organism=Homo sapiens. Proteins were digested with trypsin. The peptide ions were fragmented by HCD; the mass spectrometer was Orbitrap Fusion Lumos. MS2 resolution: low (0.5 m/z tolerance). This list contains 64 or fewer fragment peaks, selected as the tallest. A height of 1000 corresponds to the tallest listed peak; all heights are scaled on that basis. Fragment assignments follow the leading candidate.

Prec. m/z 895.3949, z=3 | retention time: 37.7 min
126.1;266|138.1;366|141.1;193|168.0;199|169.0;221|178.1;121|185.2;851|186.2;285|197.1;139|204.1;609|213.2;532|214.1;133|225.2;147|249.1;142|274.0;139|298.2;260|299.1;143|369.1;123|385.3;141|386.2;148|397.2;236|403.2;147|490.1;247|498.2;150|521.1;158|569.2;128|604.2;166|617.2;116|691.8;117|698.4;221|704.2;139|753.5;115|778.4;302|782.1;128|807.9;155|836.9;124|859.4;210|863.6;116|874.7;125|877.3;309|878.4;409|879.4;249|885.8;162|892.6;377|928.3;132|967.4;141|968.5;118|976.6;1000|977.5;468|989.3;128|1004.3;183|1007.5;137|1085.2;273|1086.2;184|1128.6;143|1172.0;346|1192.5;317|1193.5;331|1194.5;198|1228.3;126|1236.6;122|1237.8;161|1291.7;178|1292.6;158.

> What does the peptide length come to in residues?
A total of 24 residues.

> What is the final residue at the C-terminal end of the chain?
The residue is cysteine (C).

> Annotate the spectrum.
- a2, 185.2
- b2, 213.2
- y3, 403.2
- y4, 490.1
- b5-18, 498.2
- y12(2+), 698.4
- y6, 704.2
- y13(2+), 778.4
- y15(2+), 892.6
- y16(2+) or y8-17, 928.3
- y17(2+), 976.6
- y19(2+), 1085.2
- y20(2+), 1128.6
- y21(2+), 1172.0
- y22(2+), 1236.6

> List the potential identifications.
{"LVESSGC[Carbamidomethyl]PALDC[Carbamidomethyl]PESHQITLSHSC[Carbamidomethyl]": "confident, 99%"}